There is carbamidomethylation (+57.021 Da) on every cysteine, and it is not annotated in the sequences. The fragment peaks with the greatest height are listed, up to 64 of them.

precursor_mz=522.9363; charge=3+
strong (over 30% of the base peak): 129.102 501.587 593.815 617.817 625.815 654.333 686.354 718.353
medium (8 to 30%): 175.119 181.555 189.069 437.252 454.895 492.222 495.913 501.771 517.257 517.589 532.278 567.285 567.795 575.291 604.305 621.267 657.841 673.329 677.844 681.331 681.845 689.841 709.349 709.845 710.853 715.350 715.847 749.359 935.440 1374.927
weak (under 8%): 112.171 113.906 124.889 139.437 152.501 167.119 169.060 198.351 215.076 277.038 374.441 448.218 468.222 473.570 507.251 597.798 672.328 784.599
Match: KMLMKWKEMADR
Estimated confidence: high
Chemical formula: C68H115N19O17S3; Theoretical neutral mass: 1565.7880 Da; Mass error: -0.6 ppm; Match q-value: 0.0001; Taxon: Homo sapiens; Stretches of unproven order: K1-M2, M9-D11
Ion assignments: 654.333 = y10^2 | 710.853 = y11-18^2 | 517.589 = prec-17^3+i | 621.267 = y5 | 517.257 = prec-17^3 | 175.119 = y1 | 935.440 = y7 | 749.359 = y6 | 492.222 = y4 | 532.278 = y8^2 | 597.798 = y9^2 | 468.222 = y7^2

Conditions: The sample was taken from Homo sapiens. Flag-Trap immunoprecipitation of JUNB-FLAG, on-bead reduction (DTT), alkylation (chloroacetamide), overnight Arg-C digestion, C18 desalting; nanoLC (Ultimate 3000, EASY-spray) coupled to Orbitrap Eclipse, label-free DDA. Sample details: strain: HAP1; material: cells; genotype: ADO knockout, transfected with JUNB-FLAG plasmid; health: chronic myelogenous leukemia derived cell line; treatment: non-targeting control siRNA; dose: 25 nM siRNA; medium: IMDM; extract: JUNB-FLAG immunoprecipitation (Flag-Trap), Arg-C digest. MS2 spectra: HCD, acquired on Orbitrap Eclipse.